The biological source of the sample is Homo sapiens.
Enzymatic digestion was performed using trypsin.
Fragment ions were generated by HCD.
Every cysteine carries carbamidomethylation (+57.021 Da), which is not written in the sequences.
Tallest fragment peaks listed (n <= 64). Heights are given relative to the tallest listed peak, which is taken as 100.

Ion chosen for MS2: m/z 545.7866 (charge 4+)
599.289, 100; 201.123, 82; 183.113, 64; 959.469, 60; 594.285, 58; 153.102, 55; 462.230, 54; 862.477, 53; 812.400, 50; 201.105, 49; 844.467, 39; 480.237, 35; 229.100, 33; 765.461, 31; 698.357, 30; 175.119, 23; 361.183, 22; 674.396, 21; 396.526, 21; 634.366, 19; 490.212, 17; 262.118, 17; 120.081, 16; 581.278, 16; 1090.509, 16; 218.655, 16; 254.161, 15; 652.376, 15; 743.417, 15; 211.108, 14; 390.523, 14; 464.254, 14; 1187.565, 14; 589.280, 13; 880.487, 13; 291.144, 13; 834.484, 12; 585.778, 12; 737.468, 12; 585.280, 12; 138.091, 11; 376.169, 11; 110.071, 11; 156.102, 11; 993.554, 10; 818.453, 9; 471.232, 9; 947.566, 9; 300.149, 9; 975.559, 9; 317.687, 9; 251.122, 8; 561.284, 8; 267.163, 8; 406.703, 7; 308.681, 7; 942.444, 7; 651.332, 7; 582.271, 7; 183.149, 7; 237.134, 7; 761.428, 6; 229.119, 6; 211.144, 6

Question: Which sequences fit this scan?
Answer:
#1 EVPRPLSTLPMFNVHTGER | 99%

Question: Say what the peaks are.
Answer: 599.29 [y5] | 201.12 [a2] | 959.47 [y8] | 594.29 [y10 2+] | 462.23 [y4] | 862.48 [b8-H2O] | 812.40 [y7] | 201.11 [internal PM-CO] | 480.24 [y8 2+] | 229.10 [internal PM] | 698.36 [y6] | 175.12 [y1] | 361.18 [y3] | 674.40 [b6-H2O] | 396.53 [y10 3+] | 490.21 [internal PMFN] | 262.12 [internal FN] | 120.08 [imm. F] | 581.28 [y5-H2O] | 1090.51 [y9] | 254.16 [internal PR] | 652.38 [internal PRPLST] | 211.11 [b2-H2O] | 1187.57 [y10] | 589.28 [internal PMFNV] | 880.49 [b8] | 291.14 [y5-H2O 2+] | 585.78 [y10-H2O 2+ M+1] | 585.28 [y10-H2O 2+] | 376.17 [internal PMF] | 110.07 [imm. H] | 471.23 [y8-H2O 2+] | 300.15 [y5 2+] | 975.56 [b9-H2O] | 406.70 [y7 2+] | 942.44 [y8-NH3] | 183.15 [internal PL-CO] | 237.13 [internal VH] | 761.43 [b7-H2O] | 229.12 [b2] | 211.14 [internal PL]

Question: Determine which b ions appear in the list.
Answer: b2 and b8.

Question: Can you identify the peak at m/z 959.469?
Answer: m/z 959.469 is due to y8, that is, the last 8 residues (FNVHTGER), charge 1+.

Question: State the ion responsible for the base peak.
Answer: That peak, m/z 599.289, is y5: the last 5 residues (HTGER), charge 1+.

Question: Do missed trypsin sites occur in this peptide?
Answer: There are none.